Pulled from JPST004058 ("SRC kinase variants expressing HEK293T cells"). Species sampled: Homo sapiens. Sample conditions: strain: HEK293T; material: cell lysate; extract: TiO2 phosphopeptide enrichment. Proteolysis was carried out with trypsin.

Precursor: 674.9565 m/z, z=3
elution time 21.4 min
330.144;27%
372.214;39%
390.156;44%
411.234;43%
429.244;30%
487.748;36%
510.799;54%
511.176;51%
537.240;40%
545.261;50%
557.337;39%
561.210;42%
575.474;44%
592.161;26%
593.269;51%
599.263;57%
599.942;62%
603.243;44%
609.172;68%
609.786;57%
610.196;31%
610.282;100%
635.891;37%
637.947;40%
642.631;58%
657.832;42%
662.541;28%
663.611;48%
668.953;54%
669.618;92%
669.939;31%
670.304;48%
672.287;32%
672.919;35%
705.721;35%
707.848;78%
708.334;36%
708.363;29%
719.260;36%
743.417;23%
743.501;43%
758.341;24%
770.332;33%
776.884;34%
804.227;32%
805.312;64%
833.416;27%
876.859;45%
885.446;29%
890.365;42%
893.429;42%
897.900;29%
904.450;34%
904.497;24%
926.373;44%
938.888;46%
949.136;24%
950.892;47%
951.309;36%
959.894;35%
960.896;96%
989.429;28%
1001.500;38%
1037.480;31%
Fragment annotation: 429.244 y4 | 557.337 y5 +K | 743.417 y6 +W | 372.214 y6^2+ | 487.748 y8^2+ +AC[Carbamidomethyl] | 545.261 y9^2+ +D | 609.786 y10^2+ +E | 707.848 y12^2+ +PV | 897.900 y14^2+ +Y[Phospho]H | 609.172 b4 | 805.312 b6 +PV | 938.888 b15^2+ | 411.234 y4-H2O | 592.161 b4-NH3 | 668.953 precursor-H2O^3+
First choice: NNY[Phospho]HPVEDAC[Carbamidomethyl]WKPGQK
Certainty: very high, 99%
Not ruled out: n/a
Formula: C85H124N25O29PS; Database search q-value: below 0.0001